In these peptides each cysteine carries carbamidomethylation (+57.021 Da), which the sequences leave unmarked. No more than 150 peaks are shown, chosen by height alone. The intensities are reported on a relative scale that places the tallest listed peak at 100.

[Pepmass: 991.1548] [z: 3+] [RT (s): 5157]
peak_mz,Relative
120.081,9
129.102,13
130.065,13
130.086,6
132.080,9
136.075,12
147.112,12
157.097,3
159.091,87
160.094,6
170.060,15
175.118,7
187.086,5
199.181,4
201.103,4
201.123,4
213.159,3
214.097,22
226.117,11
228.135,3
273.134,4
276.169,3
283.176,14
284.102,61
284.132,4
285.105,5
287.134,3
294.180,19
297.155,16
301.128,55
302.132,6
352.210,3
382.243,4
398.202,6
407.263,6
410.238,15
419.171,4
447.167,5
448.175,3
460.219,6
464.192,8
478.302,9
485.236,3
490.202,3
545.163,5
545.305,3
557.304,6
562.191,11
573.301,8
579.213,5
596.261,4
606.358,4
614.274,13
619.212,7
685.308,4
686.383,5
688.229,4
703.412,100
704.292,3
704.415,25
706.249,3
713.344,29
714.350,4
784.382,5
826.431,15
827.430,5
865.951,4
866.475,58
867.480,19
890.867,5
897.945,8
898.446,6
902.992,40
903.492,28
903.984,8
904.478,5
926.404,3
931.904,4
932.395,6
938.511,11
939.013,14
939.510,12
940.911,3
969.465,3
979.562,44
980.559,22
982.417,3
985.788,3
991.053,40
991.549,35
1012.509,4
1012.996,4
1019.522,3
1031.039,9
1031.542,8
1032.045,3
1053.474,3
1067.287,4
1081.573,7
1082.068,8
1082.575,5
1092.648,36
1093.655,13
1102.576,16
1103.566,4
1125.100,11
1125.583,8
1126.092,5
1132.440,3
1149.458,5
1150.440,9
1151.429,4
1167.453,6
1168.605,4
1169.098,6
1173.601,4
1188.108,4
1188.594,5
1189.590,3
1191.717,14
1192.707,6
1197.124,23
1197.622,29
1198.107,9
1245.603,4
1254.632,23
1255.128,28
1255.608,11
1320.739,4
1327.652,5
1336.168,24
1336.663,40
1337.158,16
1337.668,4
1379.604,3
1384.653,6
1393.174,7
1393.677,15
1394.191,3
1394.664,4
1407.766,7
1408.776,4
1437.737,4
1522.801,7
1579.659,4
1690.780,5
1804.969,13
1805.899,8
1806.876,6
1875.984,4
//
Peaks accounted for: 120.08 (imm. F), 129.10 (y1-H2O), 130.09 (y1-NH3), 136.08 (imm. Y), 147.11 (y1), 159.09 (imm. W), 160.09 (imm. W isotope), 213.16 (int VI), 226.12 (int PQ), 273.13 (a2), 276.17 (y2-H2O), 283.18 (int PGK), 284.10 (b2-NH3), 285.11 (b2-NH3 isotope), 287.13 (int TGQ), 294.18 (y2), 297.16 (int QAP), 301.13 (b2), 302.13 (b2 isotope), 352.21 (y6++), 398.20 (int PGKD), 407.26 (y3), 410.24 (int PQAI), 447.17 (b3-NH3), 448.18 (b3-NH3 isotope), 460.22 (int YPQA), 464.19 (b3), 478.30 (y4), 485.24 (int PGKDS), 557.30 (int PQAIF), 562.19 (b4-NH3), 579.21 (b4), 606.36 (y5), 614.27 (int PGKDSE), 619.21 (b5-NH3), 686.38 (y6-NH3), 703.41 (y6), 704.42 (y6 isotope), 706.25 (b6-NH3), 866.48 (y7), 867.48 (y7 isotope), 890.87 (b17++), 902.99 (y16++), 903.49 (y16++ isotope), 931.90 (b18-NH3++), 938.51 (y17++), 939.01 (y17++ isotope), 939.51 (y17++ 2nd isotope), 979.56 (y8), 980.56 (y8 isotope), 1031.04 (y19++), 1031.54 (y19++ isotope), 1032.05 (y19++ 2nd isotope), 1053.47 (b20++), 1081.57 (y20++), 1082.07 (y20++ isotope), 1082.58 (y20++ 2nd isotope), 1092.65 (y9), 1093.66 (y9 isotope), 1125.10 (y21++), 1149.46 (b11-H2O), 1150.44 (b11-NH3), 1167.45 (b11), 1168.61 (y22++), 1169.10 (y22++ isotope), 1188.11 (y23-H2O++), 1188.59 (y23-NH3++), 1191.72 (y10), 1197.12 (y23++), 1197.62 (y23++ isotope), 1245.60 (y24-H2O++), 1254.63 (y24++), 1255.13 (y24++ isotope), 1320.74 (y11), 1327.65 (y25-NH3++), 1336.17 (y25++), 1336.66 (y25++ isotope), 1337.16 (y25++ 2nd isotope), 1337.67 (y25++ 3rd isotope), 1384.65 (y26-NH3++), 1393.17 (y26++), 1393.68 (y26++ isotope), 1394.19 (y26++ 2nd isotope), 1407.77 (y12), 1408.78 (y12 isotope), 1522.80 (y13), 1804.97 (y16), 1875.98 (y17)
Call: WNYDGSSTGQAPGKDSEVILYPQAIFK (prob. 99%)
PTMs: none
Molecular formula: C135H199N33O43
Calculated mass: 2970.4400 Da
Cleavages seen: 23 of 26
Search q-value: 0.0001
Observed mass: 2970.443 Da
Order taken from the database: G9-Q10, P12-K14

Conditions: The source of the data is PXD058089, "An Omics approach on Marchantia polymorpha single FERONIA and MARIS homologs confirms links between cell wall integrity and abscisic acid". Origin (species): Marchantia polymorpha. Sample details: run type: fraction series; material: thallus with rhizoids; pooled conditions: Tak-1, Tak-2, Mpfer-1, Mpmri-1; extract: strong cation exchange fractionation; fraction: SCX fraction 7. Enzyme: trypsin. Instrument: Q Exactive Plus; fragmentation: HCD.